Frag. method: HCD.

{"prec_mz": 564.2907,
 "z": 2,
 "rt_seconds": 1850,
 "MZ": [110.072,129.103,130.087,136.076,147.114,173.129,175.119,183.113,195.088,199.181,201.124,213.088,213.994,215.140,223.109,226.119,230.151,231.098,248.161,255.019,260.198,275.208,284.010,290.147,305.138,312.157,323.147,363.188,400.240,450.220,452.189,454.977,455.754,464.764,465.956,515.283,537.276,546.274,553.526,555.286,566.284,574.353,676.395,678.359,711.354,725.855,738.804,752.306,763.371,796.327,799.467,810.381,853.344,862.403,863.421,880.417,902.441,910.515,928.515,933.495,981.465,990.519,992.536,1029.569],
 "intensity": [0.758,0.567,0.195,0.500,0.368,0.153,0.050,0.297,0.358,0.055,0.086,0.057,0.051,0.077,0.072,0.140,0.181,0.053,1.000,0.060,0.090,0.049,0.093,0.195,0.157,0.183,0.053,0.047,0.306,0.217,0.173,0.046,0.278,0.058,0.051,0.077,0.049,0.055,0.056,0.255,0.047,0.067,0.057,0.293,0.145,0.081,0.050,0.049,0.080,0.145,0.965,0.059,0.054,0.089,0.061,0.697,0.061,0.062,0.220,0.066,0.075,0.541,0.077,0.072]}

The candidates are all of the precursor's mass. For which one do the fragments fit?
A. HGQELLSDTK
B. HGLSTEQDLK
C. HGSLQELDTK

The peptide is HGQELLSDTK (A). Matched b and y ions per candidate: 13 for A, 6 for B and 8 for C.

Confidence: secure, 99%
Matched peaks: y2 at 248.161 | imm. H at 110.072 | b8 at 880.417 | y1-H2O at 129.103 | y9 at 990.519 | y1 at 147.114 | b2 at 195.088 | internal LS-H2O at 183.113 | b6 at 678.359 | p-H2O 2+ at 555.286 | y4 at 450.220 | y1-NH3 at 130.087 | y2-H2O at 230.151 | b4 at 452.189 | b3-H2O at 305.138 | internal LS-CO at 173.129 | b8-H2O at 862.403 | internal LS at 201.124 | b9 at 981.465 | y8 at 933.495 | y6 at 676.395 | y5-NH3 at 546.274 | b3 at 323.147 | y3 at 363.188